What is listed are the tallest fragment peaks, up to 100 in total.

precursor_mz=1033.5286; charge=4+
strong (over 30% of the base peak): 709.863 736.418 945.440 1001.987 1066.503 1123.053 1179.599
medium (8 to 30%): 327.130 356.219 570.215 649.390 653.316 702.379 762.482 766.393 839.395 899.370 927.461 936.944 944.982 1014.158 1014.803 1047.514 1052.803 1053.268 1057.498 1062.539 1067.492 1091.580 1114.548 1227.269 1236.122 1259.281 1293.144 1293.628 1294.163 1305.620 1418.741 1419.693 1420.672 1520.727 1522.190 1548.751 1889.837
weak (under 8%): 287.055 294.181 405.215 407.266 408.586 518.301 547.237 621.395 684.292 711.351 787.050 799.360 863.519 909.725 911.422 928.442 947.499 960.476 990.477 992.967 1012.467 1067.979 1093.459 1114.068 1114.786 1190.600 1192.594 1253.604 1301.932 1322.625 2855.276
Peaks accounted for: 518.301 is y4 | 702.379 is y6 | 990.477 is y9 | 1420.672 is y13 | 1548.751 is y14 | 839.395 is y15^2 | 1889.837 is y17 | 945.440 is y17^2 | 1001.987 is y18^2 | 1066.503 is y19^2 | 711.351 is y19^3 | 1123.053 is y20^2 | 1179.599 is y21^2 | 1236.122 is y22^2 | 1293.144 is y23^2 | 1520.727 is y27^2 | 1014.158 is y27^3 | 1259.281 is y34^3 | 356.219 is b3 | 649.390 is b6 | 762.482 is b7 | 863.519 is b8 | 936.944 is y17-NH3^2 | 992.967 is y18-H2O^2 | 1057.498 is y19-H2O^2 | 1114.548 is y20-NH3^2 | 621.395 is a6 | 294.181 is int PPV | 327.130 is int DPN | 407.266 is int PPVL | 570.215 is int PNDEN
Matches:
- ILEPPVLTLDPNDENLILEIPDEKEEATSNSPSKENK (0.99)
Modifications: none | Elemental formula: C179H292N44O67 | Bonds covered: 18 of 36 | Taxon: Mus musculus | Observed mass: 4130.085 Da | Residues whose order the peaks leave open: I1-E3, P4-V6, L9-D10, P11-E14, P21-D22, E25-T28, S29-S31, P32-S33, K34-K37

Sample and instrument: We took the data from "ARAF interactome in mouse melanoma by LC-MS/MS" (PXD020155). Derived from Mus musculus. The enzyme used for digestion was trypsin. Spectra were recorded on Q Exactive HF-X using HCD fragmentation.